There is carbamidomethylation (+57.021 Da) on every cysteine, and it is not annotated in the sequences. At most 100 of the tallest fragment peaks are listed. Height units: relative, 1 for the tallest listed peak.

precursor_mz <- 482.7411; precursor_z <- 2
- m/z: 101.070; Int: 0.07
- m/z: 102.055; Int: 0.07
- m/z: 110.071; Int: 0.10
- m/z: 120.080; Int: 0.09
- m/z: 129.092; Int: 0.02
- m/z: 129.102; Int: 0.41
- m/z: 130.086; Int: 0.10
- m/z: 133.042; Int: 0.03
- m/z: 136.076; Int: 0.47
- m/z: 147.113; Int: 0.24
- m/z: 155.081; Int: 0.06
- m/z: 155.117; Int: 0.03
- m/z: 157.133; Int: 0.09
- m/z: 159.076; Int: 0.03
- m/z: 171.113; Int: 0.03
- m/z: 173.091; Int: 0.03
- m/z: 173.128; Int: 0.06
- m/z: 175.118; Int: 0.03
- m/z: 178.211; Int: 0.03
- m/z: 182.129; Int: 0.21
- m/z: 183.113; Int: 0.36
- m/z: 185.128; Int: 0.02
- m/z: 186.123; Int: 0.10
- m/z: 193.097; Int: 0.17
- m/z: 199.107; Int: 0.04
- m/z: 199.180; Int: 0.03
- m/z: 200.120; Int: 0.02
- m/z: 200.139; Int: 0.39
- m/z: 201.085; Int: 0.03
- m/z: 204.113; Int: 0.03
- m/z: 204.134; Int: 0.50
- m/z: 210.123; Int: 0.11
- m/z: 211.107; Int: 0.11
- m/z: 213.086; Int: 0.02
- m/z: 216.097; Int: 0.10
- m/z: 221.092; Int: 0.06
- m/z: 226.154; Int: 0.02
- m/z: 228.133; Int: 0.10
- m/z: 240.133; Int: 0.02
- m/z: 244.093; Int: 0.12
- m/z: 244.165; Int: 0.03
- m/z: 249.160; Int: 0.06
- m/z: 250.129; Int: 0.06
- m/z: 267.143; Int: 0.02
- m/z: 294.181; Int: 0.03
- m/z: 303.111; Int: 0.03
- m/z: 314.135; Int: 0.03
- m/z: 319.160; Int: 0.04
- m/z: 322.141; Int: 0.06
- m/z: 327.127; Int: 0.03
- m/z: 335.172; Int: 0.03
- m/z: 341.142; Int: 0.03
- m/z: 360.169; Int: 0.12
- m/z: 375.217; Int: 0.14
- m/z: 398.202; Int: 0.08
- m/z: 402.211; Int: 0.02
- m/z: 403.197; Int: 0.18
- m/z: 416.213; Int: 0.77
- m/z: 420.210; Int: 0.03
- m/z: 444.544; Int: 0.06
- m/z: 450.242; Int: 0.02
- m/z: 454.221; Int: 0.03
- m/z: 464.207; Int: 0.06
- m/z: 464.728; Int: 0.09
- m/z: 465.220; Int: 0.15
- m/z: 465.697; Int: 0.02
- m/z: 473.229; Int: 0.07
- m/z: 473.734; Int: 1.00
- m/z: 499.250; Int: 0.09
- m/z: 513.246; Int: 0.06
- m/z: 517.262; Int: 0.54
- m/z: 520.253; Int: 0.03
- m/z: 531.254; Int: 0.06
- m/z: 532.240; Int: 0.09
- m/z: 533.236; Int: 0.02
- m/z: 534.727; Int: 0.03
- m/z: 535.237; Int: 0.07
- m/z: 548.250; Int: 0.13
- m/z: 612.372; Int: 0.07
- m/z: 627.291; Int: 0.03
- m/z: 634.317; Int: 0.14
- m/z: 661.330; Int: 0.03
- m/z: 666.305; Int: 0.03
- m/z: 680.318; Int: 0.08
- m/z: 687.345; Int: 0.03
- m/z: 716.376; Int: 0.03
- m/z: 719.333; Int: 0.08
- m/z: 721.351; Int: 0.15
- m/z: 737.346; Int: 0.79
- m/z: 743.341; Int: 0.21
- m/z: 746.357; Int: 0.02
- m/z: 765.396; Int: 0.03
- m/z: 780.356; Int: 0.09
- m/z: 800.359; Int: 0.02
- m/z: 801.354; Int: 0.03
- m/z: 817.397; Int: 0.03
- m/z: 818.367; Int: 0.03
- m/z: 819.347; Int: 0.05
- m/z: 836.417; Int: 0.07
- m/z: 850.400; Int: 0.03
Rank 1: QVGYTPDGK
Reliability: 99%
Runners-up: none found
Formula: C42H65N11O15; Precursor error: +1.5 ppm; Backbone bonds with an ion: 8 of 8
Annotated peaks: 101.07 -> a1, 129.10 -> y1-H2O, 130.09 -> y1-NH3, 136.08 -> Imm-Y, 147.11 -> y1, 171.11 -> int. TP-CO, 186.12 -> y2-H2O, 193.10 -> int. GY-CO, 199.11 -> int. TP, 200.14 -> a2, 204.13 -> y2, 210.12 -> b2-H2O, 211.11 -> b2-NH3, 213.09 -> int. PD, 221.09 -> int. GY, 228.13 -> b2, 250.13 -> y5-H2O++, 267.14 -> b3-H2O, 314.14 -> int. TPD, 319.16 -> y3, 322.14 -> int. GYT, 360.17 -> y7-H2O++, 398.20 -> y4-H2O, 416.21 -> y4, 473.73 -> p-H2O++, 499.25 -> y5-H2O, 517.26 -> y5, 531.25 -> b5-H2O, 532.24 -> b5-NH3, 533.24 -> b5-NH3 isotope, 680.32 -> y6, 719.33 -> y7-H2O, 737.35 -> y7, 743.34 -> b7-H2O, 800.36 -> b8-H2O, 818.37 -> b8, 836.42 -> y8

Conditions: Sample details: run type: standard; material: synthetic tryptic peptide pool. Fragmentation was carried out by HCD, with Orbitrap Fusion ETD as the instrument. Sample: chemically synthesised peptides.